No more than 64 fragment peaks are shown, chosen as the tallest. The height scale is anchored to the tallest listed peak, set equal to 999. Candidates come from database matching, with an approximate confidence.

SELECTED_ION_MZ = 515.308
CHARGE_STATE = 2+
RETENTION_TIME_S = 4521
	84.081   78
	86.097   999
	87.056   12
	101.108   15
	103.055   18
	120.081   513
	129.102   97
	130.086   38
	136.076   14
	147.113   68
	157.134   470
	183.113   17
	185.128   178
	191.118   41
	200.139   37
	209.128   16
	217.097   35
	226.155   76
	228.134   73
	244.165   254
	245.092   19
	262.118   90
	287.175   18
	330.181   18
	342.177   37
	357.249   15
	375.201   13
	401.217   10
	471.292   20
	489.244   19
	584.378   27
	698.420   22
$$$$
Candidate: LAFNINIPK (uncertain); alternatively IAFNINIPK (uncertain)
I/L variants: identical fragment masses.
Marked peaks for the leading candidate: 147.113 (y_1); 244.165 (y_2); 357.249 (y_3); 471.292 (y_4); 584.378 (y_5); 698.420 (y_6); 185.128 (b_2); 129.102 (y_1-H2O); 130.086 (y_1-NH3); 226.155 (y_2-H2O); 157.134 (a_2); 200.139 (internal NI-CO); 228.134 (internal NI); 262.118 (internal FN); 342.177 (internal NIN); 375.201 (internal FNI); 489.244 (internal FNIN); 84.081 (immonium K-NH3); 86.097 (immonium L/I); 87.056 (immonium N); 101.108 (immonium K); 120.081 (immonium F)

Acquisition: Derived from Priestia megaterium NBRC 15308 = ATCC 14581. Sample details: strain: NBRC 15308 (ATCC 14581). enzyme=trypsin. Instrument: Q Exactive.